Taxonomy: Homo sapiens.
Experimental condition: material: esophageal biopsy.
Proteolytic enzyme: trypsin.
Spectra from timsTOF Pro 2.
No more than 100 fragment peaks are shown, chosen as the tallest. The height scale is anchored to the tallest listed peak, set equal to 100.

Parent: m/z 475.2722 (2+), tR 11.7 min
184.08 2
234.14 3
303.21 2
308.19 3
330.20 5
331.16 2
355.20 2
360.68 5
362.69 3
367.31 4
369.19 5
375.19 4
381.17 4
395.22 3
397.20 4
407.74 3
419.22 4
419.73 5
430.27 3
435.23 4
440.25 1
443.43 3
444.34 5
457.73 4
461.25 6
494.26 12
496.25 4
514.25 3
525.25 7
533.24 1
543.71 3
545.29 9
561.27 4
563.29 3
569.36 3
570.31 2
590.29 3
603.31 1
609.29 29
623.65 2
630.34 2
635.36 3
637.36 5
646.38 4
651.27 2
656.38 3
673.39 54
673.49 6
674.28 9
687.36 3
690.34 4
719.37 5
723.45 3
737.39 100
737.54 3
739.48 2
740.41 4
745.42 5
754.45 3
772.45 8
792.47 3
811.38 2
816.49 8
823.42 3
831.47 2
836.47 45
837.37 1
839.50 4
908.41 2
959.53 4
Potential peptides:
  IVKDLM[Oxidation]SK [confident, 99%]
Modifications: oxidation on M6 | Calculated mass: 948.5314 Da | Error: -1.6 ppm | Intensity explained: 59% | Cleavages seen: 6 of 7 | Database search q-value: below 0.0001 | Species: Homo sapiens | Precursor neutral mass: 948.530 Da | Order not shown by the fragments: S7-K8
Identified fragments: 737.39 = y6, 673.39 = y6-CH4SO, 836.47 = y7, 609.29 = y5, 494.26 = y4, 545.29 = y5-CH4SO, 772.45 = y7-CH4SO, 369.19 = y6²⁺, 360.68 = y6-NH3²⁺, 719.37 = y6-H2O, 381.17 = y3, 234.14 = y2, 569.36 = b5